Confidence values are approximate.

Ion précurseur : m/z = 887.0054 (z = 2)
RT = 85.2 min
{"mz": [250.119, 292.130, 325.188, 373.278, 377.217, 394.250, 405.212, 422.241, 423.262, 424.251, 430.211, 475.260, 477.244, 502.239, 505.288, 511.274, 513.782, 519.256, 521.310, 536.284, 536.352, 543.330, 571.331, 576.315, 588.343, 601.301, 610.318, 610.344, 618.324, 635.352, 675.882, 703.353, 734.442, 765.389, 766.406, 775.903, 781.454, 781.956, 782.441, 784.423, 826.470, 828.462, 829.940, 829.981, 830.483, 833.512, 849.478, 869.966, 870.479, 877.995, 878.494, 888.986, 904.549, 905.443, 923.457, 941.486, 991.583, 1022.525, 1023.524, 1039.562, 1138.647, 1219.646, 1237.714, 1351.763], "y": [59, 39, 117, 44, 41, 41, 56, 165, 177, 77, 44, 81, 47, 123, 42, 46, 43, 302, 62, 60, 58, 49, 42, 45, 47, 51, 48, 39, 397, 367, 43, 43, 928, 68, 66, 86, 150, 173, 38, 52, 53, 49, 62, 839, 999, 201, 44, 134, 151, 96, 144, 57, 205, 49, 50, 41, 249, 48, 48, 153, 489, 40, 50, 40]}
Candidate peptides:
1) NPPINVFSAVPTIYIK [high]
Chemical formula: C85H133N19O22
Monoisotopic mass: 1771.9873 Da
Matched intensity: 78%
Backbone bonds with an ion: 11 of 15
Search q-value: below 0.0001
Fragment annotation: 292.13 = b3-NH3 | 325.19 = PIN internal | 405.21 = b4-NH3 | 422.24 = b4 | 423.26 = y3 | 519.26 = b5-NH3 | 521.31 = PPINV internal | 536.28 = b5 | 536.35 = y4 | 588.34 = PTIYI internal | 618.32 = b6-NH3 | 635.35 = b6 | 734.44 = y6 | 765.39 = b7-NH3 | 781.45 = y14++ | 781.96 = y14++ iso1 | 829.98 = y15++ | 830.48 = y15++ iso1 | 833.51 = y7 | 878.00 = prec-H2O++ | 878.49 = prec-NH3++ | 904.55 = y8 | 923.46 = b9-NH3 | 991.58 = y9 | 1022.53 = b10-NH3 | 1023.52 = b10-NH3 iso1 | 1039.56 = b10 | 1138.65 = y10 | 1219.65 = b12-H2O | 1237.71 = y11 | 1351.76 = y12

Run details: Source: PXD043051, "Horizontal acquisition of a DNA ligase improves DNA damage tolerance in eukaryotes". The specimen is from Adineta vaga. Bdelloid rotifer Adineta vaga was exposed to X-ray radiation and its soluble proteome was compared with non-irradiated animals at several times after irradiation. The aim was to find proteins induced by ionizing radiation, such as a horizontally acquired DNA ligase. The sample: material: whole animal soluble protein extract. Proteins were digested with trypsin. MS instrument: timsTOF Pro.